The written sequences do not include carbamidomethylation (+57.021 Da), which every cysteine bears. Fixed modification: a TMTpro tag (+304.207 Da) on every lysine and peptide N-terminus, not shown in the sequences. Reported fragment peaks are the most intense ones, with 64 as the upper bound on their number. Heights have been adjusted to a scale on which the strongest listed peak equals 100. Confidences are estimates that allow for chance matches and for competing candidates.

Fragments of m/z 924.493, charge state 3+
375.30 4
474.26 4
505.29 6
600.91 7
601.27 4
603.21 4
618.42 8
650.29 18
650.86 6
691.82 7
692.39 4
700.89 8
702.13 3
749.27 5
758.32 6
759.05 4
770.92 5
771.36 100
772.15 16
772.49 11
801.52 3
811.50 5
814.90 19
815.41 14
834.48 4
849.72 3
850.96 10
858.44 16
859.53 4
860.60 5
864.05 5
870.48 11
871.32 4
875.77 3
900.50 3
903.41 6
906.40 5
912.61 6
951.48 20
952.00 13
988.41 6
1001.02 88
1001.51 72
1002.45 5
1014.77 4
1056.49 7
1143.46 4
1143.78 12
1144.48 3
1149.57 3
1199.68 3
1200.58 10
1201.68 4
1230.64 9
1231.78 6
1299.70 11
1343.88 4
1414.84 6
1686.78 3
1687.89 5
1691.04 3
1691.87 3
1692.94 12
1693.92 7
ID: AEPTGVEIVVTDLSEGVPAEVAER (prob. 99%)
Modifications: only the fixed ones
Elemental formula: C114[13C]7H200N28[15N]2O43
Intensity explained: 51%
Protein: Glycine dehydrogenase (decarboxylating) (gcvP, A0A291Q3R1)
Protein positions: 194-217
Species: Streptomyces formicae
Ions assigned:
m/z 375.30: y3
m/z 474.26: y4
m/z 603.21: y5
m/z 771.36: y7
m/z 870.48: y8
m/z 1056.49: y10
m/z 1143.46: y11
m/z 505.29: b2
m/z 988.41: b7
m/z 1200.58: b9
m/z 1299.70: b10
m/z 650.29: b10 2+
m/z 758.32: b12 2+
m/z 814.90: b13 2+
m/z 858.44: b14 2+
m/z 951.48: b16 2+
m/z 1001.02: b17 2+
m/z 1149.57: b20 2+
m/z 871.32: y8 isotope
m/z 1201.68: b9 isotope

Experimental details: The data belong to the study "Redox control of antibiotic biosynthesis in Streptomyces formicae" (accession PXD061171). The specimen is from Streptomyces formicae. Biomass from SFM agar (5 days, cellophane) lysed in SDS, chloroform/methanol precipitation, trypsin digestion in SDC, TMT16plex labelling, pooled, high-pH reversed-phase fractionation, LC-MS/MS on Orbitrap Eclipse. Experimental condition: material: whole-cell biomass; medium: SFM agar; time: 5 days growth. Protease: trypsin. Which instrument and fragmentation? Orbitrap Eclipse and CID. Expect fragment mass errors of up to 0.5 m/z.